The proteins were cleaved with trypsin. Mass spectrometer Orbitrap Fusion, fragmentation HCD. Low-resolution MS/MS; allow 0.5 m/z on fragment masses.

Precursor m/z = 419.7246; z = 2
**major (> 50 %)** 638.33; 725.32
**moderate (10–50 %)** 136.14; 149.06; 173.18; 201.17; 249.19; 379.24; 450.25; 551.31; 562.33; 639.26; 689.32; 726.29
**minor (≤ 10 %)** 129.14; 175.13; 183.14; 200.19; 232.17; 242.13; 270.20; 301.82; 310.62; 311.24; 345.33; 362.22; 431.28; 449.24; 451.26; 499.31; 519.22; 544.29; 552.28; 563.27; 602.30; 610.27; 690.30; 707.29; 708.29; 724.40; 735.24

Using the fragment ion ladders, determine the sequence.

Precursor m/z 419.7246 at 2+ works out to 837.435 Da neutral mass.

y series, read from the C-terminus, beginning at water plus a proton (19.018):
y1 175.13: +156.11 = R
y2 232.17: +57.04 = G
y3 379.24: +147.07 = F
y4 450.25: +71.01 = A
y5 551.31: +101.06 = T
y6 638.33: +87.02 = S
y7 725.32: +86.99 = S
Interval from the last y ion to the full peptide (MH+): 113.12 = L/I

Matched peptide: ISSTAFGR. Calculated mass: 837.434 Da. Telling L from I takes more than these masses.

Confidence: 0.99
Marked peaks: 173.18 a2 | 175.13 y1 | 183.14 b2-H2O | 201.17 b2 | 232.17 y2 | 270.20 b3-H2O | 362.22 y3-NH3 | 379.24 y3 | 450.25 y4 | 451.26 y4 M+1 | 551.31 y5 | 552.28 y5 M+1 | 638.33 y6 | 639.26 y6 M+1 | 707.29 y7-H2O | 725.32 y7 | 726.29 y7 M+1